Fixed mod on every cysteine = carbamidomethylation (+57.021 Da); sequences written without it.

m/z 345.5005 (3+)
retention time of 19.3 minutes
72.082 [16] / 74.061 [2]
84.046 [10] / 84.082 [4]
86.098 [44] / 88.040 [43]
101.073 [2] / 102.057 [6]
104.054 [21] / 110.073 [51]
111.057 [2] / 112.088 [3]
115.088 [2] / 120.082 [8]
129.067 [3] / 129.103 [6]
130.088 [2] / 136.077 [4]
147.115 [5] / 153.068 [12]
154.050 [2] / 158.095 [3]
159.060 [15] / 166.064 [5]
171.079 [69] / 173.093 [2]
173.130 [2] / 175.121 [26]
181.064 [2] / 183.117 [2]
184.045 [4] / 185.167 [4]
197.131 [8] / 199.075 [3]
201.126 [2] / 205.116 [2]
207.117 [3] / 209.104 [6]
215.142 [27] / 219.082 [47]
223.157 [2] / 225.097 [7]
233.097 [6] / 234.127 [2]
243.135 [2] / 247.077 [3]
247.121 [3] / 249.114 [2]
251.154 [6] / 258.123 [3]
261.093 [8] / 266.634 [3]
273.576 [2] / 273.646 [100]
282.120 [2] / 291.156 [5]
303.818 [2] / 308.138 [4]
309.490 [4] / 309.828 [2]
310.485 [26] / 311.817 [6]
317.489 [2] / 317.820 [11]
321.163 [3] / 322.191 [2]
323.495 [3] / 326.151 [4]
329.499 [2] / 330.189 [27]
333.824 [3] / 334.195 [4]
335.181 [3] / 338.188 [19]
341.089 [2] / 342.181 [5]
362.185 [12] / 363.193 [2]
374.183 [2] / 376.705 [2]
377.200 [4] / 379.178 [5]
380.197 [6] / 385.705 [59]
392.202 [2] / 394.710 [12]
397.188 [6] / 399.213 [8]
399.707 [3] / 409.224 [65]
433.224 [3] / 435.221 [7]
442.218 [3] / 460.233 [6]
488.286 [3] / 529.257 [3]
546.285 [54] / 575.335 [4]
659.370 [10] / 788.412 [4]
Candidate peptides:
- DMEIHAYR 0.99
Modified residues: none
Chemical formula: C44H67N13O14S
Theoretical neutral mass: 1033.4651 Da
Share of listed intensity explained: 67%
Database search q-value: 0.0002
Order not shown by the fragments: none
What each peak is:
175.121,y1
338.188,y2
409.224,y3
205.116,y3(2+)
546.285,y4
273.646,y4(2+)
659.370,y5
330.189,y5(2+)
788.412,y6
394.710,y6(2+)
460.233,y7(2+)
247.077,b2
158.095,y1-NH3
321.163,y2-NH3
392.202,y3-NH3
529.257,y4-NH3
385.705,y6-H2O(2+)
88.040,a1
219.082,a2
209.104,int(HA)
215.142,int(EI-CO)
223.157,int(IH-CO)
233.097,int(ME-CO)
243.135,int(EI)
251.154,int(IH)
261.093,int(ME)
322.191,int(IHA)
362.185,int(EIH-H2O)
380.197,int(EIH)
84.046,imm. E-H2O
86.098,imm. L/I
102.057,imm. E
104.054,imm. M
110.073,imm. H
112.088,imm. R-NH3
136.077,imm. Y

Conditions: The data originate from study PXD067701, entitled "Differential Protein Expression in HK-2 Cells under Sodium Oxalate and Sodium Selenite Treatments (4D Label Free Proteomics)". Sample origin: Homo sapiens. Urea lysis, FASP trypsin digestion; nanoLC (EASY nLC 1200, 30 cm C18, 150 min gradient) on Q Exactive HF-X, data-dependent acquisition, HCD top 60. The sample: strain: HK-2; material: cells; treatment: sodium oxalate. Enzyme used for proteolysis: trypsin. These are HCD spectra.